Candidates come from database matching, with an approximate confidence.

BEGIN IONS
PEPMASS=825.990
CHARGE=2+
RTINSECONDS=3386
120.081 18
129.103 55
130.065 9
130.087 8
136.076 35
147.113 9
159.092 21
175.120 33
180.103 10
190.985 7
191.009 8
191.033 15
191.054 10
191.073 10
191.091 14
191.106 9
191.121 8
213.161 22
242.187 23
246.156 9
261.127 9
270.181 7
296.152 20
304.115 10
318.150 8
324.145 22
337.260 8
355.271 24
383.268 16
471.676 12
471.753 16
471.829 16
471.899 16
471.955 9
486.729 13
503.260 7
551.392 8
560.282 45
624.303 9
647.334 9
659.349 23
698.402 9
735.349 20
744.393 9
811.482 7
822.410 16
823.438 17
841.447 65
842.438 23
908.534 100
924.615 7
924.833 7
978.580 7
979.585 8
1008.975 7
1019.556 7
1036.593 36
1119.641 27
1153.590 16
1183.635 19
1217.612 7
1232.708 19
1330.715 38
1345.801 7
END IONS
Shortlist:
- LKLLM[Oxidation]QPLSSIHVR - 98%
Elemental formula: C74H131N21O19S
Calculated mass: 1649.9651 Da
Matched intensity: 26%
Cleavages seen: 8 of 13
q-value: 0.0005
Fragment annotation: y1 = 175.120, b2 = 242.187, b3-H2O = 337.260, b3 = 355.271, b5-CH4SO = 551.392, y6 = 698.402, y7 = 811.482, y8 = 908.534, y9 = 1036.593, y10 = 1183.635, y11-CH4SO = 1232.708, y12-CH4SO = 1345.801

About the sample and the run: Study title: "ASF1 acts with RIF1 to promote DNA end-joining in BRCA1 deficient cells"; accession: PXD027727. The sample derives from Homo sapiens. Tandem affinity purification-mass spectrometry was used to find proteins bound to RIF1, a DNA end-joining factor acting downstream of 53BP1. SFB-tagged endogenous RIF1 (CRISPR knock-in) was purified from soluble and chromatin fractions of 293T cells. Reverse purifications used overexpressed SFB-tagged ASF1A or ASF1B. Sample details: strain: HEK293T; material: cells; genotype: SFB tag knock-in at endogenous RIF1 N-terminus; treatment: bait: SFB-RIF1; extract: chromatin fraction, tandem affinity purification. The enzyme used for digestion was trypsin. Mass spectrometer Q Exactive HF, fragmentation HCD.